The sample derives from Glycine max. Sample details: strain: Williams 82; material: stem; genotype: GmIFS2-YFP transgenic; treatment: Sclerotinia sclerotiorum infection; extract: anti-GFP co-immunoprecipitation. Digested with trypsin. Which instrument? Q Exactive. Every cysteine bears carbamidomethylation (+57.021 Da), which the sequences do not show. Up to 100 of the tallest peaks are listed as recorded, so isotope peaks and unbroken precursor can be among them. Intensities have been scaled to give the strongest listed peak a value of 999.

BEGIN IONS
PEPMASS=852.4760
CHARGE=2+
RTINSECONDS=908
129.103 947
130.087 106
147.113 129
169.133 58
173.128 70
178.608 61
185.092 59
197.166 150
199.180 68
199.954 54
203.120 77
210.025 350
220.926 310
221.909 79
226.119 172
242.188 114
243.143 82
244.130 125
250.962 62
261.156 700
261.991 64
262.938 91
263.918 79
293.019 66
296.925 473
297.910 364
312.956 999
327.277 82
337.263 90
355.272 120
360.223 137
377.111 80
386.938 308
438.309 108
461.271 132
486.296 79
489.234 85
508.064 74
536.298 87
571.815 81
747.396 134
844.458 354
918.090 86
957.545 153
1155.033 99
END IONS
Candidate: KLIM(ox)NDLLNATTVNK, very strong, 99%
Modifications: oxidation on M4
Explained intensity: 46%
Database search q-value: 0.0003
Precursor neutral mass: 1702.937 Da
Residues whose order the peaks leave open: K1-L2, M4-L7
Annotated peaks:
y_1+	147.11
y_2+	261.16
y_3+	360.22
y_4+	461.27
y_7+	747.40
b_2+	242.19
b_3+	355.27
b_7+	844.46
b_8+	957.55
b_9++	536.30
b_10++	571.82
y_1-H2O+	129.10
y_1-NH3+	130.09
y_2-H2O+	243.14
y_2-NH3+	244.13
b_3-H2O+	337.26
b_4-CH4SO+	438.31
a_3+	327.28
internal M(ox)ND	377.11